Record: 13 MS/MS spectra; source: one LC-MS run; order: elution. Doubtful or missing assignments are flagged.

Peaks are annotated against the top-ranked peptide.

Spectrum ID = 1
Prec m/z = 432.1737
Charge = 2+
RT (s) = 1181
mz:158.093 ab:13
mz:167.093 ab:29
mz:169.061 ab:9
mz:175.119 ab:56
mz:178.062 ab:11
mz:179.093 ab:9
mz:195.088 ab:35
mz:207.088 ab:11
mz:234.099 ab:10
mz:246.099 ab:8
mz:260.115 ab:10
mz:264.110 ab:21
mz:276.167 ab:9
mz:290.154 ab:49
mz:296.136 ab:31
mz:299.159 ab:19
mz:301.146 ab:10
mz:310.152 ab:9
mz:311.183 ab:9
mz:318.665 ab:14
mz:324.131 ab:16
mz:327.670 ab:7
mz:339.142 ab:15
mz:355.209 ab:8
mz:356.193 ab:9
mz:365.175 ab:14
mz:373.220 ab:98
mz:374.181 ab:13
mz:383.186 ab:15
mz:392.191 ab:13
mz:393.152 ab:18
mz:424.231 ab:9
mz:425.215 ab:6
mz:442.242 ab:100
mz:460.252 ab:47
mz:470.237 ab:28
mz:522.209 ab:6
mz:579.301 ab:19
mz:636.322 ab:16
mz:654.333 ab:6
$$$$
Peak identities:
- 158.093: y1-NH3
- 167.093: GH-CO internal
- 169.061: b2-H2O
- 175.119: y1
- 195.088: GH internal
- 276.167: y2
- 290.154: y5-H3PO4^2+
- 296.136: a3
- 318.665: y6-H3PO4^2+
- 324.131: b3
- 339.142: y5^2+
- 355.209: y3-H2O
- 356.193: y3-NH3
- 373.220: y3
- 383.186: parent-H3PO4^2+
- 393.152: b4-H3PO4
- 442.242: y4-H3PO4
- 522.209: y4-H2O
- 579.301: y5-H3PO4
- 636.322: y6-H3PO4
Best candidate: (+42.01)-SGHS(+79.97)PTR
Confidence in the match: very high
Mass error: -0.7 ppm | From protein: Aspartyl aminopeptidase (DNPEP, Q9ULA0) | Species: Homo sapiens

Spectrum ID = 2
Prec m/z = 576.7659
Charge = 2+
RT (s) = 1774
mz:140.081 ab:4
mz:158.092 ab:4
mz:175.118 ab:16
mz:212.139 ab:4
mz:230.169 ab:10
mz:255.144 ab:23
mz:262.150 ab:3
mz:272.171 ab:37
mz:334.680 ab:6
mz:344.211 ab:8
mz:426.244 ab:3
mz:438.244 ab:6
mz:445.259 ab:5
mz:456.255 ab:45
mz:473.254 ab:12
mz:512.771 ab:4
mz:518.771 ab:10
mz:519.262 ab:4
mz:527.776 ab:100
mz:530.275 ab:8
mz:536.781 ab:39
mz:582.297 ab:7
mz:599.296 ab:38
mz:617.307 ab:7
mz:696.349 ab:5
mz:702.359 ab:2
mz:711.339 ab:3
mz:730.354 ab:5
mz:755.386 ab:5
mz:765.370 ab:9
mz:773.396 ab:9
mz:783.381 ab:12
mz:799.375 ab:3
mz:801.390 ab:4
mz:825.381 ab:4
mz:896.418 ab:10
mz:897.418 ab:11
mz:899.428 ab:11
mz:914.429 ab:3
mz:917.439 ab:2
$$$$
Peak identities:
- 158.092: y1-NH3
- 175.118: y1
- 230.169: intact tag
- 255.144: y2-NH3
- 272.171: y2
- 344.211: b1
- 438.244: y4-H2O
- 445.259: a2
- 456.255: y4
- 473.254: b2
- 527.776: parent-H3PO4^2+
- 530.275: b3
- 582.297: y6-H3PO4
- 599.296: b4-H3PO4
- 696.349: b5-H3PO4
- 711.339: y7-H3PO4
- 783.381: b6-H3PO4
Best candidate: (+229.16)-NEGS(+79.97)PSPR
Confidence in the match: moderate
Not ruled out: (+229.16)-NEGSPS(+79.97)PR [very low]
From protein: Zinc finger CCCH domain-containing protein 13 (ZC3H13, Q5T200) | Species: Homo sapiens

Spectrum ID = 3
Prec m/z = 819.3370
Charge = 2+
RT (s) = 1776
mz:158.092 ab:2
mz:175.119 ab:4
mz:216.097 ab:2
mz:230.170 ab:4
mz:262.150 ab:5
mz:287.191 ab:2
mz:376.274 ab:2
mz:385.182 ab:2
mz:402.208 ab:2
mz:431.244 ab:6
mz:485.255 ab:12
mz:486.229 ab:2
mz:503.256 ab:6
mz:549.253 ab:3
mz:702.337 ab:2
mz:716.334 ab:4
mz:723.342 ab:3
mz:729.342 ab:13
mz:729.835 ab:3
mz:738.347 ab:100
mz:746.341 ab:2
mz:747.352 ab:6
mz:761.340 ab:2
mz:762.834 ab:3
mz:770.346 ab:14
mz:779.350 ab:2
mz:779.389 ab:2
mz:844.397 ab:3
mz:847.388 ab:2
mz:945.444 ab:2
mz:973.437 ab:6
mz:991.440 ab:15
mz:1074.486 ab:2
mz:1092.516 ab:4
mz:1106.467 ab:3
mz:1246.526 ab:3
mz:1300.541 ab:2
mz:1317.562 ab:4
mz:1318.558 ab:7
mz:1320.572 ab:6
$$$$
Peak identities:
- 158.092: y1-NH3
- 175.119: y1
- 230.170: intact tag
- 262.150: y2
- 287.191: b1
- 402.208: y4-H3PO4
- 485.255: b3-CH4SO
- 503.256: y5-H3PO4
- 549.253: b3
- 746.341: y7-H3PO4
- 770.346: parent-H3PO4^2+
- 844.397: b7-CH4SO
- 847.388: y8-H3PO4
- 973.437: b8-CH4SO
- 991.440: y10-H3PO4
- 1074.486: b9-CH4SO
- 1106.467: y11-H3PO4
Best candidate: (+229.16)-GM(+15.99)DGSTNETAS(+79.97)SR
Confidence in the match: moderate
Not ruled out: (+229.16)-GM(+15.99)DGSTNET(+79.97)ASSR [very low]; (+229.16)-GM(+15.99)DGSTNETASS(+79.97)R [very low]
From protein: RRP15-like protein (RRP15, Q9Y3B9) | Species: Homo sapiens

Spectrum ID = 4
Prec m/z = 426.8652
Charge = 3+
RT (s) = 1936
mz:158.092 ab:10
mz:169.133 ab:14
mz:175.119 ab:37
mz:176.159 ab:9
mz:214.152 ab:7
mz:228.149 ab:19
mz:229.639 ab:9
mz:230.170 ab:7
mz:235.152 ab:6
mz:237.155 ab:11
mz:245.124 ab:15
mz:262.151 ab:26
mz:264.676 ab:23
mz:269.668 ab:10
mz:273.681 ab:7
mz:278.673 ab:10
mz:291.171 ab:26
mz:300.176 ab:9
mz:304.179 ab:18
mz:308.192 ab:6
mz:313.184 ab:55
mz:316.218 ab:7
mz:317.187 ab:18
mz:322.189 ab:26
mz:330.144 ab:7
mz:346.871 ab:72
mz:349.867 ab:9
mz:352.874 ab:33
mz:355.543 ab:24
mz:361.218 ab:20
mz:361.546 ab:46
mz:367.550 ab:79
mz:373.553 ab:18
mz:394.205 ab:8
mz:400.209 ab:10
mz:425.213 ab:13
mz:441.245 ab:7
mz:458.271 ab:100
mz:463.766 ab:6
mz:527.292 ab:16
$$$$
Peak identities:
- 158.092: y1-NH3
- 175.119: y1
- 228.149: b2-H3PO4^2+
- 229.639: y4^2+
- 230.170: intact tag
- 245.124: y2-NH3
- 262.151: y2
- 278.673: b3-H3PO4^2+
- 361.218: y3
- 394.205: parent-H3PO4^3+
- 441.245: y4-NH3
- 458.271: y4
- 527.292: y5-H3PO4
Best candidate: (+229.16)-S(+79.97)RTS(+79.97)PVSR
Confidence in the match: moderate
Not ruled out: (+229.16)-SRT(+79.97)S(+79.97)PVSR [very low]
From protein: Serine/arginine repetitive matrix protein 2 (SRRM2, Q9UQ35) | Species: Homo sapiens

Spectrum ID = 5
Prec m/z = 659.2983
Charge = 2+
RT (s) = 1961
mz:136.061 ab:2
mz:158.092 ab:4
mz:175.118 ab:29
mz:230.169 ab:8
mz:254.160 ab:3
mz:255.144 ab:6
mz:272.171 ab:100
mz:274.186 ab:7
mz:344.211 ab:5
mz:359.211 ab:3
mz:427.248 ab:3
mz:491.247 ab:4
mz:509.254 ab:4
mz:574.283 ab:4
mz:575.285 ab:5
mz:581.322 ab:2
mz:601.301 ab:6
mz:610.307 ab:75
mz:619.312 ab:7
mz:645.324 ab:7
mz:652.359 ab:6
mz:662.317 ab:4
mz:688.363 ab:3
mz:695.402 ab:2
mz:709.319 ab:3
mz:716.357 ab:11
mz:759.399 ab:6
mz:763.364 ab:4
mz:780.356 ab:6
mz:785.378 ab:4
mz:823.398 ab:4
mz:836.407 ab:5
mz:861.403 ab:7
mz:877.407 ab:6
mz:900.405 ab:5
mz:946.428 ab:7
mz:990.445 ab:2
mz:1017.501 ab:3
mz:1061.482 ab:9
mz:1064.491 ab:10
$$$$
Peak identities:
- 158.092: y1-NH3
- 175.118: y1
- 230.169: intact tag
- 274.186: y2
- 359.211: b1
- 575.285: b3
- 610.307: parent-H3PO4^2+
- 645.324: y6-H3PO4
- 662.317: b4
- 763.364: b5
- 861.403: y8-H3PO4
- 877.407: b6
- 946.428: b7-H3PO4
Best candidate: (+229.16)-ESESTNS(+79.97)VR
Confidence in the match: very high
Mass error: +0.6 ppm | From protein: Transient receptor potential cation channel subfamily M member 7 (TRPM7, Q96QT4) | Species: Homo sapiens

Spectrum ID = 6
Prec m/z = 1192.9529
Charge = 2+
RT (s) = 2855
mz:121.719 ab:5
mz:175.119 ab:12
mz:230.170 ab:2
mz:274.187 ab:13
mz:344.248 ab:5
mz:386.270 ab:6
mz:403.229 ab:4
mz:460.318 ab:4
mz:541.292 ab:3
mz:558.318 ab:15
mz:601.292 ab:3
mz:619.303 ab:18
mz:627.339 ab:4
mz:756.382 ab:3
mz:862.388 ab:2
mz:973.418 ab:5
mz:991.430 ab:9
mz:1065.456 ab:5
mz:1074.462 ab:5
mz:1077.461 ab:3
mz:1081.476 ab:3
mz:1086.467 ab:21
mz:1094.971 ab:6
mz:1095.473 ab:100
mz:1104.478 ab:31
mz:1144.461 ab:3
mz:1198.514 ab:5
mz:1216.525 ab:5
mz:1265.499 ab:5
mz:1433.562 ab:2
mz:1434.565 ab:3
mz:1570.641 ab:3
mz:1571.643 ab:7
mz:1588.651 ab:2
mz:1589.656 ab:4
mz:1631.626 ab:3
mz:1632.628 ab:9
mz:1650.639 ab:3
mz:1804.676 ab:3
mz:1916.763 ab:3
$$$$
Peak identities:
- 175.119: y1
- 230.170: intact tag
- 274.187: y2
- 386.270: b1
- 403.229: y3
- 541.292: b3-NH3
- 558.318: b3
- 601.292: y5-H2O
- 619.303: y5
- 627.339: b4-H3PO4
- 756.382: b5-H3PO4
- 862.388: y7
- 973.418: y8-H2O
- 991.430: y8
- 1433.562: y12-H3PO4
- 1434.565: y12-H3PO4 iso1
Best candidate: (+229.16)-RGDS(+79.97)ES(+79.97)EEDEQDSEEVR
Confidence in the match: moderate
Not ruled out: (+229.16)-RGDS(+79.97)ESEEDEQDS(+79.97)EEVR [very low]
From protein: Splicing factor C9orf78 (C9orf78, Q9NZ63) | Species: Homo sapiens

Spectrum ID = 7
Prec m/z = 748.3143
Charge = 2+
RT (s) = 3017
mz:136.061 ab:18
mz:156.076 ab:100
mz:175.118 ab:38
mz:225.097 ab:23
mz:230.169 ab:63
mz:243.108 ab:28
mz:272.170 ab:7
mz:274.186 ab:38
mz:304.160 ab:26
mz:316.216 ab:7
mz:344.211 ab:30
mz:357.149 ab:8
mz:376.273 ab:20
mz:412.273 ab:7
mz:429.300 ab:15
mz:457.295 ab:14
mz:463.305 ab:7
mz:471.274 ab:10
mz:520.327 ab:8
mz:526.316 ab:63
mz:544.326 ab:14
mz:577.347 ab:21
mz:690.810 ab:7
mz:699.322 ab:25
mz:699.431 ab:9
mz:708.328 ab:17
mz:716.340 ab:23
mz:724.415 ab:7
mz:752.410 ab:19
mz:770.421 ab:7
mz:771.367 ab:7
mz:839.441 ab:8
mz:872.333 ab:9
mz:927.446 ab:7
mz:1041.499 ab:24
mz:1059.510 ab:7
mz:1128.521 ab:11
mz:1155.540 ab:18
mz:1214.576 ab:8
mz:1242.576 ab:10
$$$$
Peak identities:
- 156.076: y1
- 225.097: y2-H2O
- 230.169: intact tag
- 243.108: y2
- 316.216: a1
- 344.211: b1
- 357.149: y3
- 429.300: a2
- 457.295: b2
- 526.316: b3-H3PO4
- 699.322: parent-H3PO4^2+
- 752.410: b5-H3PO4
- 839.441: b6-H3PO4
- 872.333: y8
- 1041.499: b8-H3PO4
- 1155.540: b9-H3PO4
- 1242.576: b10-H3PO4
Best candidate: (+229.16)-NIS(+79.97)PESSDNSH
Confidence in the match: moderate
Not ruled out: (+229.16)-NISPES(+79.97)SDNSH [very low]; (+229.16)-NISPESS(+79.97)DNSH [very low]
From protein: La-related protein 1B (LARP1B, Q659C4) | Species: Homo sapiens

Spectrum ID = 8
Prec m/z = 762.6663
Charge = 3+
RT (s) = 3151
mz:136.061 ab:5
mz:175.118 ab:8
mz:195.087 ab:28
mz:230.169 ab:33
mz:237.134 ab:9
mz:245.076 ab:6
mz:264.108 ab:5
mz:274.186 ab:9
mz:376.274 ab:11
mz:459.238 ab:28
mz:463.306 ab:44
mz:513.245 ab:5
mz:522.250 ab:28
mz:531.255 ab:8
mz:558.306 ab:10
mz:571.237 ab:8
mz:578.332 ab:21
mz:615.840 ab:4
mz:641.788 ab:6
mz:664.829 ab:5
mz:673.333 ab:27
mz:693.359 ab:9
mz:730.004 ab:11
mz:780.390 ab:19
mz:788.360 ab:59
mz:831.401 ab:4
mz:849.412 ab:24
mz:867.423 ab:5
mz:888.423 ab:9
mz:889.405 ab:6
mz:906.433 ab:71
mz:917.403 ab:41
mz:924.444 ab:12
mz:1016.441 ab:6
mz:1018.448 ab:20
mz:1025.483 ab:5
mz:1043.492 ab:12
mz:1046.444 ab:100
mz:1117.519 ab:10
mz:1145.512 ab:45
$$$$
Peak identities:
- 195.087: HG internal
- 230.169: intact tag
- 237.134: VH internal
- 245.076: DE internal
- 376.274: y1
- 459.238: b2
- 463.306: y2
- 522.250: y8-H3PO4^2+
- 558.306: b3
- 571.237: y8^2+
- 578.332: y3
- 641.788: b9^2+
- 673.333: b4
- 693.359: y4
- 730.004: parent-H3PO4^3+
- 780.390: y5
- 788.360: b5
- 849.412: y6-H3PO4
- 889.405: a6
- 906.433: y7-H3PO4
- 917.403: b6
- 1018.448: a7
- 1043.492: y8-H3PO4
- 1046.444: b7
- 1117.519: a8
- 1145.512: b8
Best candidate: (+229.16)-NDVDDEEVHGS(+79.97)SDDSK(+229.16)
Confidence in the match: high
Mass error: +1.4 ppm | From protein: Centromere protein C (CENPC, Q03188) | Species: Homo sapiens

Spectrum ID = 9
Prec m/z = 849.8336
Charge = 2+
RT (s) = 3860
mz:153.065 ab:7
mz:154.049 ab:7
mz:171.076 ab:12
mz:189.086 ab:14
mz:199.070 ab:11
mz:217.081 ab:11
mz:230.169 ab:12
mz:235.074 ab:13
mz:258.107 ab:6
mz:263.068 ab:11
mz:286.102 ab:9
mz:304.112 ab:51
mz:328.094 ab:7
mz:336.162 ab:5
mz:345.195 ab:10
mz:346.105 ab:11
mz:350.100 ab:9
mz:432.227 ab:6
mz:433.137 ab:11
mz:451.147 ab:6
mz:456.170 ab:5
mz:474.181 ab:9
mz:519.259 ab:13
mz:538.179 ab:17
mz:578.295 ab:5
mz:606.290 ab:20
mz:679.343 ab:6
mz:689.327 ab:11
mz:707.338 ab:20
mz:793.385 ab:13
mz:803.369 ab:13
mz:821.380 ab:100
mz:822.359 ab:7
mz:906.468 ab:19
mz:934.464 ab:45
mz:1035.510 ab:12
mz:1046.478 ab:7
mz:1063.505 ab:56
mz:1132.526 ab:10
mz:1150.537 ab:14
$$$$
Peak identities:
- 189.086: y2-H3PO4
- 199.070: ES-H2O internal
- 217.081: ES internal
- 230.169: intact tag
- 235.074: SM(+15.99) internal
- 263.068: M(+15.99)D internal
- 304.112: y3-H3PO4
- 345.195: b1
- 350.100: SM(+15.99)D internal
- 432.227: b2
- 451.147: y4-H3PO4
- 519.259: b3
- 538.179: y5-H3PO4
- 578.295: a4
- 606.290: b4
- 679.343: a5
- 689.327: b5-H2O
- 707.338: b5
- 793.385: a6
- 803.369: b6-H2O
- 821.380: b6
- 906.468: a7
- 934.464: b7
- 1035.510: a8
- 1046.478: b8-NH3
- 1063.505: b8
- 1132.526: b9-H2O
- 1150.537: b9
Best candidate: (+229.16)-DSSSTNLESM(+15.99)DT(+79.97)S
Confidence in the match: moderate
Not ruled out: (+229.16)-DSSSTNLESM(+15.99)DTS(+79.97) [very low]
From protein: Cullin-associated NEDD8-dissociated protein 1 (CAND1, Q86VP6) | Species: Homo sapiens

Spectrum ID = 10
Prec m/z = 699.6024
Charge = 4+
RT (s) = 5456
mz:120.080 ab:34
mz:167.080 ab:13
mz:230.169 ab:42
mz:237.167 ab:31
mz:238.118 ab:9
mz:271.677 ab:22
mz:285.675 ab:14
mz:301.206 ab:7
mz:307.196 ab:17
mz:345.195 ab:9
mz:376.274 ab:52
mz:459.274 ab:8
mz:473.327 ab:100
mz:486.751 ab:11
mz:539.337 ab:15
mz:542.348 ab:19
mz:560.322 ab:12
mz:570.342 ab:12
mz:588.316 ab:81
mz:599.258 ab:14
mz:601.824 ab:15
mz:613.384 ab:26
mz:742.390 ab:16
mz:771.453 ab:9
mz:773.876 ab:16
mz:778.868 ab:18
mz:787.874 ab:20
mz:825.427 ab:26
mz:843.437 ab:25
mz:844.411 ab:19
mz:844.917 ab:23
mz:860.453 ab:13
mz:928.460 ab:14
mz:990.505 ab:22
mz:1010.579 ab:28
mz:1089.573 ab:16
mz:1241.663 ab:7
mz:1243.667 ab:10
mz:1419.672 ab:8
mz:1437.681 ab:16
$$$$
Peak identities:
- 120.080: immonium F
- 230.169: intact tag
- 237.167: y2^2+
- 271.677: y3-H3PO4^2+
- 301.206: b1
- 307.196: y4-H3PO4^2+
- 376.274: y1
- 459.274: b3
- 473.327: y2
- 542.348: y3-H3PO4
- 560.322: a4
- 588.316: b4
- 613.384: y4-H3PO4
- 742.390: b6
- 771.453: y6-H3PO4
- 778.868: b13-H2O^2+
- 787.874: b13^2+
- 825.427: b7-H2O
- 843.437: b7
- 844.411: b14^2+
- 844.917: b14^2+ iso1
- 928.460: b16^2+
- 990.505: b8
- 1010.579: y9-H3PO4
- 1089.573: b9
- 1419.672: b12-H2O
- 1437.681: b12
Best candidate: (+229.16)-ATGEPGTFVC(+57.02)TSHLPAAASAS(+79.97)PK(+229.16)
Confidence in the match: very high
Mass error: +1.4 ppm | From protein: MICAL-like protein 2 (MICALL2, Q8IY33) | Species: Homo sapiens

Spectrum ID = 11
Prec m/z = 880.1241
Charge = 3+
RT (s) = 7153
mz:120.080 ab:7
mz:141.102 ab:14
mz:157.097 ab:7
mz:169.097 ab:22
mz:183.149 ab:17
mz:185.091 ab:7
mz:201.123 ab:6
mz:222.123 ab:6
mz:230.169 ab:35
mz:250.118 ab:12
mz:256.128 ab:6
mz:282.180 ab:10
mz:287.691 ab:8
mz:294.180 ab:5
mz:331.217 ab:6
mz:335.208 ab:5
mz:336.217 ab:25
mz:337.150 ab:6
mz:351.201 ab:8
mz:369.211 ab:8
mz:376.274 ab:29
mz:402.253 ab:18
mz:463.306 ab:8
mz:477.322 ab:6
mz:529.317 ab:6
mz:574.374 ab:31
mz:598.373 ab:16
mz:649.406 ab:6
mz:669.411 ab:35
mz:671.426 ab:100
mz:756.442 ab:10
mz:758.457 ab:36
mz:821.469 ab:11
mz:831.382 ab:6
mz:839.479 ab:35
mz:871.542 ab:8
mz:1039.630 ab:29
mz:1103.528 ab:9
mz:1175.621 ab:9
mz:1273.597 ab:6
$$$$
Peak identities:
- 141.102: AP-CO internal
- 157.097: PS-CO internal
- 169.097: AP internal
- 185.091: PS internal
- 201.123: LS internal
- 230.169: intact tag
- 282.180: IPA internal
- 287.691: y3^2+
- 331.217: b1
- 336.217: y4^2+
- 369.211: PALS internal
- 376.274: y1
- 402.253: b2
- 477.322: y2
- 574.374: y3
- 598.373: b4
- 669.411: b5
- 671.426: y4
- 756.442: b6
- 758.457: y5
- 839.479: b7-H3PO4
- 871.542: y6
- 1039.630: y8
- 1103.528: b9-H2O
Best candidate: (+229.16)-TAPVAST(+79.97)PSST(+79.97)PIPALSPPTK(+229.16)
Confidence in the match: low
Not ruled out: (+229.16)-TAPVAST(+79.97)PS(+79.97)STPIPALSPPTK(+229.16) [very low]; (+229.16)-TAPVAST(+79.97)PSS(+79.97)TPIPALSPPTK(+229.16) [very low]
From protein: Pogo transposable element with ZNF domain (POGZ, Q7Z3K3) | Species: Homo sapiens

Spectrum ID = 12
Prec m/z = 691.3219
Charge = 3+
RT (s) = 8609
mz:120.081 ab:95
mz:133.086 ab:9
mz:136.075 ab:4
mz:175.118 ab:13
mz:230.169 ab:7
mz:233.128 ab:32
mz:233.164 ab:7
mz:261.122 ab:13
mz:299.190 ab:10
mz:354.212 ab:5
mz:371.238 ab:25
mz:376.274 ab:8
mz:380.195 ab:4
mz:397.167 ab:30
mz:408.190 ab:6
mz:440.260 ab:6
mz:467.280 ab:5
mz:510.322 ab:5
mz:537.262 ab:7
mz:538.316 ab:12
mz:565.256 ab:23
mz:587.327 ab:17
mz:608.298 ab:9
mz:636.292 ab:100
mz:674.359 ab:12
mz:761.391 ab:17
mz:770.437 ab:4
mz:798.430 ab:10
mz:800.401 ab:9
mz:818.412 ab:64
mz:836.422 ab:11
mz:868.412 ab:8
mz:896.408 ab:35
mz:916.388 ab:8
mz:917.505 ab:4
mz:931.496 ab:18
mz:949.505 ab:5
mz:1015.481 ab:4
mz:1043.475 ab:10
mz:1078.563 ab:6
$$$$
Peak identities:
- 120.081: immonium F
- 136.075: immonium Y
- 175.118: y1
- 230.169: intact tag
- 233.128: PY-CO internal
- 261.122: PY internal
- 354.212: y3-NH3
- 371.238: y3
- 397.167: b1
- 408.190: PYF internal
- 440.260: y4-H3PO4
- 467.280: b3-H3PO4
- 537.262: a3
- 538.316: b4-H3PO4
- 565.256: b3
- 587.327: y5-H3PO4
- 608.298: a4
- 636.292: b4
- 674.359: y6-H3PO4
- 761.391: y7-H3PO4
- 798.430: b6-H3PO4
- 818.412: y8-H3PO4
- 868.412: a6
- 896.408: b6
- 916.388: y8
- 931.496: y9-H3PO4
- 1015.481: a7
- 1043.475: b7
- 1078.563: y10-H3PO4
Best candidate: (+229.16)-S(+79.97)PAAPYFLGSSFS(+79.97)PVR
Confidence in the match: very high
Mass error: +0.9 ppm | From protein: Wee1-like protein kinase (WEE1, P30291) | Species: Homo sapiens

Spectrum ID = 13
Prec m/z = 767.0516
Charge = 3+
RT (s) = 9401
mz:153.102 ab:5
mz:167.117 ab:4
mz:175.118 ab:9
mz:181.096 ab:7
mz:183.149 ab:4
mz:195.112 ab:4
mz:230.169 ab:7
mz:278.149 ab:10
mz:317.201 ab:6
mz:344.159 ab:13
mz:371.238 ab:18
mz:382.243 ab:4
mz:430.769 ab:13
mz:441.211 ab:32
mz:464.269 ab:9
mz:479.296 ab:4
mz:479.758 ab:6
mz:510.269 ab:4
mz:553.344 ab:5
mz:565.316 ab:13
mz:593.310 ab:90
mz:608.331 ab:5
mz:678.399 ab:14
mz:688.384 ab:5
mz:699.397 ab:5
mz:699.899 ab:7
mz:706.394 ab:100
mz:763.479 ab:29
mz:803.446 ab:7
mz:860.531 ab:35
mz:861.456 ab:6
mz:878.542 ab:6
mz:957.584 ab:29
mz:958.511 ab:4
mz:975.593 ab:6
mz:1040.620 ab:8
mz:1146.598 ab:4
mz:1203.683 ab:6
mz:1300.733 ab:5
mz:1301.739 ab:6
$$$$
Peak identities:
- 167.117: PP-CO internal
- 175.118: y1
- 195.112: PP internal
- 230.169: intact tag
- 317.201: b1
- 371.238: y3
- 382.243: y7-H3PO4^2+
- 430.769: y8-H3PO4^2+
- 464.269: b2
- 479.296: y9-H3PO4^2+
- 479.758: y8^2+
- 553.344: y5-H3PO4
- 565.316: a3
- 593.310: b3
- 678.399: a4
- 688.384: b4-H2O
- 706.394: b4
- 763.479: y7-H3PO4
- 803.446: b5
- 860.531: y8-H3PO4
- 861.456: y7
- 957.584: y9-H3PO4
- 958.511: y8
- 1146.598: b8-H3PO4
Best candidate: (+229.16)-SFELPPYT(+79.97)PPPILS(+79.97)PVR
Confidence in the match: very high
Mass error: +1.1 ppm | From protein: Mitotic deacetylase-associated SANT domain protein (MIDEAS, Q6PJG2) | Species: Homo sapiens

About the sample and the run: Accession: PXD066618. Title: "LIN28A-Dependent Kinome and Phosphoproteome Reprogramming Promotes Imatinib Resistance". Species sampled: Homo sapiens. The study compares the proteome and phosphoproteome of the K562 chronic myeloid leukemia cell line with an imatinib-resistant derivative (ImR), cultured with or without imatinib, to find mediators of tyrosine kinase inhibitor resistance. Further TMT plexes compare ImR cells with LIN28A shRNA knockdown against scrambled control, and K562 cells overexpressing LIN28A against empty vector. Each run is a high-pH fraction of one multiplexed TMT-11plex pool, so conditions are mixed within each run. SP3 cleanup, LysC/trypsin digestion, TMT-11plex labelling with pervanadate-treated pTyr booster channel; SH2-superbinder pTyr enrichment then Ti4+-IMAC pSer/pThr enrichment; high-pH reversed-phase fractionation; nanoLC C18 on a Q Exactive Plus in DDA mode. Cleaved with trypsin. The instrument was Q Exactive Plus, and the fragmentation method was HCD.